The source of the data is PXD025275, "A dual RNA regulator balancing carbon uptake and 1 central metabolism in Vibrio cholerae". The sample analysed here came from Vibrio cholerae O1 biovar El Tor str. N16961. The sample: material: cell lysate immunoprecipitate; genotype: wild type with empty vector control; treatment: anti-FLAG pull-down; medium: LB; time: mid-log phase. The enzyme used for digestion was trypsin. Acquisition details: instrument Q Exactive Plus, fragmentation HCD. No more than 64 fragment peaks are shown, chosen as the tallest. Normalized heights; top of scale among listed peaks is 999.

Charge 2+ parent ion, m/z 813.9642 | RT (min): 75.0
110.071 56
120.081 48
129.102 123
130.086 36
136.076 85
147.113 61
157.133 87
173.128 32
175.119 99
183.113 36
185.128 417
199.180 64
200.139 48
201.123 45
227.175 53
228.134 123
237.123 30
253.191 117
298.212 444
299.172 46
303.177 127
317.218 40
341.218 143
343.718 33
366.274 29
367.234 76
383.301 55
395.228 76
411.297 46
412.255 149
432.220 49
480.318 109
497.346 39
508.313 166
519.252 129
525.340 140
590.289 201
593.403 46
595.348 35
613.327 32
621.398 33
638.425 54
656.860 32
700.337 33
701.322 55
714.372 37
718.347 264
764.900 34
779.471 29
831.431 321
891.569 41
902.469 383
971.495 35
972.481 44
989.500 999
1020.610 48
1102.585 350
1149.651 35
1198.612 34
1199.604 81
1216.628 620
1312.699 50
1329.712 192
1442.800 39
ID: IALLNLSALQASEQR (high)
Calculated mass: 1625.9101 Da | Error: +2.3 ppm | Intensity explained: 83% | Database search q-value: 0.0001 | Protein match: Threonylcarbamoyl-AMP synthase (VC_1079, Q9KT26) | Residues: 261-275 | Species: Vibrio cholerae | Measured neutral mass: 1625.914 Da
Fragment ions: 157.133 is a2; 173.128 is int(LS-28); 175.119 is y1; 183.113 is int(LS-18); 185.128 is b2; 199.180 is int(LL-28); 200.139 is int(LN-28); 201.123 is int(LS); 227.175 is int(LL); 228.134 is int(LN); 298.212 is b3; 303.177 is y2; 341.218 is int(LLN); 383.301 is a4; 411.297 is b4; 412.255 is int(ALLN); 432.220 is y3; 497.346 is a5; 508.313 is b5-17; 519.252 is y4; 525.340 is b5; 590.289 is y5; 621.398 is b6-17; 638.425 is b6; 700.337 is y6-18; 701.322 is y6-17; 718.347 is y6; 779.471 is b8-17; 831.431 is y7; 891.569 is b9-18; 902.469 is y8; 971.495 is y9-18; 972.481 is y9-17; 989.500 is y9; 1020.610 is b10-17; 1102.585 is y10; 1198.612 is y11-18; 1199.604 is y11-17; 1216.628 is y11; 1329.712 is y12; 1442.800 is y13